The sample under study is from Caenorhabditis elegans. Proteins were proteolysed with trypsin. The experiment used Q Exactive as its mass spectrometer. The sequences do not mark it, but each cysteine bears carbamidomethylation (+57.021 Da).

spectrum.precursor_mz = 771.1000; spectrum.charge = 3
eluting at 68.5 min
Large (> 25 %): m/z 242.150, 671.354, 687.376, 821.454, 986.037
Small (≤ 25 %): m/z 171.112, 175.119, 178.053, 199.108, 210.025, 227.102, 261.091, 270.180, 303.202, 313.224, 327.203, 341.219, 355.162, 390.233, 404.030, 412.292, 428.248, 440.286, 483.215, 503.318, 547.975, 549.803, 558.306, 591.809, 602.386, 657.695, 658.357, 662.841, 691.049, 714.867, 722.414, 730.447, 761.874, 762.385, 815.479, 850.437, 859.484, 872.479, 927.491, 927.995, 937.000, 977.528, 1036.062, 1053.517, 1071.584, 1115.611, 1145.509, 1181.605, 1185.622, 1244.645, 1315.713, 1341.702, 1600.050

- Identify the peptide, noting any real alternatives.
  * GIAVVETPTKPFAGQKPGTSGLR 0.99

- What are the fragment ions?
  175.119 [y1] | 687.376 [y7] | 815.479 [y8] | 1071.584 [y11] | 1315.713 [y13] | 658.357 [y13++] | 722.414 [y14++] | 821.454 [y16++] | 986.037 [y19++] | 171.112 [b2] | 242.150 [b3] | 341.219 [b4] | 440.286 [b5] | 927.491 [y18-H2O++] | 927.995 [y18-NH3++] | 977.528 [y19-NH3++] | 313.224 [a4] | 412.292 [a5] | 270.180 [internal AVV] | 327.203 [internal PTK] | 428.248 [internal TPTK]
Likely also present: LSPEQQEQVISGVK (2+, m/z 771.41): 303.202 [y3] | 390.233 [y4] | 503.318 [y5] | 602.386 [y6] | 730.447 [y7] | 859.484 [y8] | 1115.611 [y10] | 1244.645 [y11] | 1341.702 [y12]